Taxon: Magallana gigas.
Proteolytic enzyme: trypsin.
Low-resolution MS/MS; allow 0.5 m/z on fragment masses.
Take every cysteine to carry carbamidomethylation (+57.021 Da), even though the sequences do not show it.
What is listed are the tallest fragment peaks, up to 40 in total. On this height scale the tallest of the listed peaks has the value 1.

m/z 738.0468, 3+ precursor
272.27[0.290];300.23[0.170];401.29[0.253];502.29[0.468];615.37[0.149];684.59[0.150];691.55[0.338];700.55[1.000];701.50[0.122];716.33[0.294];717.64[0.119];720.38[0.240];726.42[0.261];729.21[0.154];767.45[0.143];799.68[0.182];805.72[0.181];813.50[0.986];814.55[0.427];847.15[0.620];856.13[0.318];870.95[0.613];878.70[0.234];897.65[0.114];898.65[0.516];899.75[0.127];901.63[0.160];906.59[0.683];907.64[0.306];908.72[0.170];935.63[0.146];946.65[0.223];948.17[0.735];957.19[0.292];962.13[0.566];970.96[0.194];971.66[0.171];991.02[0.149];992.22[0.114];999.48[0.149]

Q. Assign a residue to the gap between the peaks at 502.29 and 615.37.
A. Subtraction gives 113.08, which matches the residue mass of leucine or isoleucine (L/I) (113.08).

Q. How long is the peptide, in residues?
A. Length: 19 residues.

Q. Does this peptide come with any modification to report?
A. None to report.

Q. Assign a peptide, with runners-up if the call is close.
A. IWVWDIPEGGLTETLTEPR
Match confidence: very high

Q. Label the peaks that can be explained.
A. {"272.27": "y_2", "300.23": "b_2", "401.29": "y_3", "502.29": "y_4", "615.37": "y_5", "684.59": "b_12^2", "700.55": "y_13^2", "716.33": "y_6", "799.68": "b_14^2", "813.50": "b_6", "847.15": "b_15-18^2", "856.13": "b_15^2", "897.65": "b_16-18^2", "906.59": "b_16^2", "946.65": "y_8", "957.19": "y_17^2", "962.13": "b_17-18^2", "970.96": "b_17^2"}

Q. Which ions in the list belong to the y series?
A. y2, y3, y4, y5, y6, y8, y13 and y17.

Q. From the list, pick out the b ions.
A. b2, b6, b12, b14, b15, b16 and b17.

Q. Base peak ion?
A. m/z 700.55 is assigned as y_13^2, that is, the last 13 residues (PEGGLTETLTEPR), charge 2+.

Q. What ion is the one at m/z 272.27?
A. You are looking at y_2 at m/z 272.27, which corresponds to the last 2 residues (PR), charge 1+.